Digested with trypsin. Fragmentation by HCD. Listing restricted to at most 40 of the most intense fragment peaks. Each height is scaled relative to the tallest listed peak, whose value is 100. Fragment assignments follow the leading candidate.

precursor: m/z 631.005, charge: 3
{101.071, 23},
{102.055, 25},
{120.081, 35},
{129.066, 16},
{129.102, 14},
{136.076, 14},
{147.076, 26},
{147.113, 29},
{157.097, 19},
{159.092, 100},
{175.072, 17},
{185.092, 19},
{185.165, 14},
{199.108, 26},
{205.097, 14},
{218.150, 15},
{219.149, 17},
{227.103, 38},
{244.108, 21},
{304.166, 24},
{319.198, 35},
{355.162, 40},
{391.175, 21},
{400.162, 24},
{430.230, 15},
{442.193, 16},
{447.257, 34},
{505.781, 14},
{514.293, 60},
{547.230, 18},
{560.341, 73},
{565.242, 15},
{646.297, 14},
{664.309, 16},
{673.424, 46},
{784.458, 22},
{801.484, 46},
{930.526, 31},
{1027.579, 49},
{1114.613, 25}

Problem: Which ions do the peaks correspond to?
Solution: imm. Q (101.07) | imm. E (102.06) | imm. F (120.08) | y1-18 (129.10) | a2 (147.08) | y1 (147.11) | internal SP-28 (157.10) | imm. W (159.09) | b2 (175.07) | internal SP (185.09) | internal PE-28 (199.11) | internal GF (205.10) | y2 (218.15) | internal PE (227.10) | internal WG (244.11) | internal GFV (304.17) | y3 (319.20) | internal PEQ (355.16) | internal WGF (391.18) | b4-18 (400.16) | y4-17 (430.23) | internal SPEQ (442.19) | y4 (447.26) | y9-17^2 (505.78) | y9^2 (514.29) | b5-18 (547.23) | y5 (560.34) | b5 (565.24) | b6-18 (646.30) | b6 (664.31) | y6 (673.42) | y7-17 (784.46) | y7 (801.48) | y8 (930.53) | y9 (1027.58) | y10 (1114.61)

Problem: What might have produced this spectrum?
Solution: SSWGFVISPEQILQTAK, 99%

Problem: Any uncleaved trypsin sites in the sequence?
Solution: None were missed.

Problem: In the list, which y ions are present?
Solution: y1, y2, y3, y4, y5, y6, y7, y8, y9 and y10.

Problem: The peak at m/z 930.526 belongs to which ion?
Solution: That peak, m/z 930.526, is y8: the last 8 residues (EQILQTAK), charge 1+.

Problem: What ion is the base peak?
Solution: m/z 159.092 represents imm. W, namely the immonium ion of tryptophan.